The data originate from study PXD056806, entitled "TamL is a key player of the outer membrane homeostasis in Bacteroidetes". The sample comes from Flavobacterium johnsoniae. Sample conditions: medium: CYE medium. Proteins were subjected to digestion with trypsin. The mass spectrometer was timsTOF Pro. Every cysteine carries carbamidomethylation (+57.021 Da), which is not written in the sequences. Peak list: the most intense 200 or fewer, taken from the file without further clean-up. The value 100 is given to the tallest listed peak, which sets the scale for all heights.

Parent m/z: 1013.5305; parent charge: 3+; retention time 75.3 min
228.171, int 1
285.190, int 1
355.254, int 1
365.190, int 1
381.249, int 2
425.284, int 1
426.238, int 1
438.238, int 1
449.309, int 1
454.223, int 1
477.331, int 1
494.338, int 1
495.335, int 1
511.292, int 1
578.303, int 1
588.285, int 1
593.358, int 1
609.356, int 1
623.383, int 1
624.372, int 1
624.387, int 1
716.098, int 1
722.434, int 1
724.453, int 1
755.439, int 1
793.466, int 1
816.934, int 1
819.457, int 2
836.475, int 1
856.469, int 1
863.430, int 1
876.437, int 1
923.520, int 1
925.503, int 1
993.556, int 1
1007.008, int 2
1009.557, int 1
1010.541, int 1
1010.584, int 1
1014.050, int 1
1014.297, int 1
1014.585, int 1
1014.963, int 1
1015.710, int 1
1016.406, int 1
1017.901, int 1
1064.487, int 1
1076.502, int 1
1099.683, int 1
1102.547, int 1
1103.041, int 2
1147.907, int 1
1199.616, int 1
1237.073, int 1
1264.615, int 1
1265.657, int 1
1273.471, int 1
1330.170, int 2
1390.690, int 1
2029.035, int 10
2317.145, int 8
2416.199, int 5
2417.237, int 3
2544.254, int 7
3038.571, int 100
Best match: GPLLLEVNSSPGLEGIEGATNKDVAGEMIK (weak)
Peak assignments: 381.249 = b4 | 494.338 = b5 | 623.383 = b6 | 624.387 = b6 isotope | 722.434 = b7 | 816.934 = y16++ | 819.457 = b8-NH3 | 836.475 = b8 | 923.520 = b9 | 1010.541 = b10 | 1199.616 = y24-H2O++ | 1264.615 = y25-NH3++ | 2029.035 = y20 | 2317.145 = y23 | 2416.199 = y24 | 3038.571 = precursor